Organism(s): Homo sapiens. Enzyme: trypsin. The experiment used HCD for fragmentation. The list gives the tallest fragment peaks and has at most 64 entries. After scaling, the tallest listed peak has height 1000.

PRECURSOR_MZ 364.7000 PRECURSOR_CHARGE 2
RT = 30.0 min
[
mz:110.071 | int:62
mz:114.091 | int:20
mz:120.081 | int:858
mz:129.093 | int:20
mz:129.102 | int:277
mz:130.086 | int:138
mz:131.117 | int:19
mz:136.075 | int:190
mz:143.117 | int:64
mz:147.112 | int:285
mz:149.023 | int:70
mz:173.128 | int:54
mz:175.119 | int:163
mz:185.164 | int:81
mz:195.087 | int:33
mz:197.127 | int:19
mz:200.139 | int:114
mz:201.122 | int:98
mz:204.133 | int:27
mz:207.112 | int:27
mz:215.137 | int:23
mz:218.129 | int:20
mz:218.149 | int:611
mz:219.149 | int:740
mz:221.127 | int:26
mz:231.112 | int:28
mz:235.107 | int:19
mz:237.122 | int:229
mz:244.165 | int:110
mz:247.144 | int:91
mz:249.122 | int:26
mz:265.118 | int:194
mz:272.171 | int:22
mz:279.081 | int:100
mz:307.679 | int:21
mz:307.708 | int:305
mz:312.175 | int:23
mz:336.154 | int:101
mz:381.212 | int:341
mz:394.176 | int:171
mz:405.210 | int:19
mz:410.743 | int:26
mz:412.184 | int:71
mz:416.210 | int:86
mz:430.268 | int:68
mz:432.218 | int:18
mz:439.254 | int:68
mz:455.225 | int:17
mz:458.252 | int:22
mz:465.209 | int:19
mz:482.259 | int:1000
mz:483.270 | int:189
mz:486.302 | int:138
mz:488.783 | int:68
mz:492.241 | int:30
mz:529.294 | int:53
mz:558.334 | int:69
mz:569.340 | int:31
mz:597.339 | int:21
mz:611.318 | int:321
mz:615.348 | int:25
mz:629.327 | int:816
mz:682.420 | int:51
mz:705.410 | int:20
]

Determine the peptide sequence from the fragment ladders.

The 2+ precursor ion, m/z 364.7000, has neutral mass 727.385 Da.

The y-ion series, read from the C-terminus, with a start of 19.018 (water plus a proton):
y1 147.112: +128.094 = K
y2 218.149: +71.037 = A
y3 381.212: +163.063 = Y
y4 482.259: +101.047 = T
y5 629.327: +147.068 = F
Difference between MH+ and the last y ion: 99.07 = V

The spectrum matches VFTYAK, whose calculated mass is 727.390 Da.

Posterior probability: 0.99
Identified fragments: immonium F = 120.081; y1-H2O = 129.102; y1-NH3 = 130.086; immonium Y = 136.075; y1 = 147.112; y2-H2O = 200.139; y2-NH3 = 201.122; internal-YA-CO = 207.112; y2 = 218.149; a2 = 219.149; internal-FT-CO = 221.127; internal-FT-H2O = 231.112; internal-YA = 235.107; internal-TY-CO = 237.122; b2 = 247.144; internal-FT = 249.122; internal-TY = 265.118; internal-TYA = 336.154; y3 = 381.212; internal-FTY-H2O = 394.176; internal-FTY = 412.184; y4 = 482.259; y5-H2O = 611.318; y5 = 629.327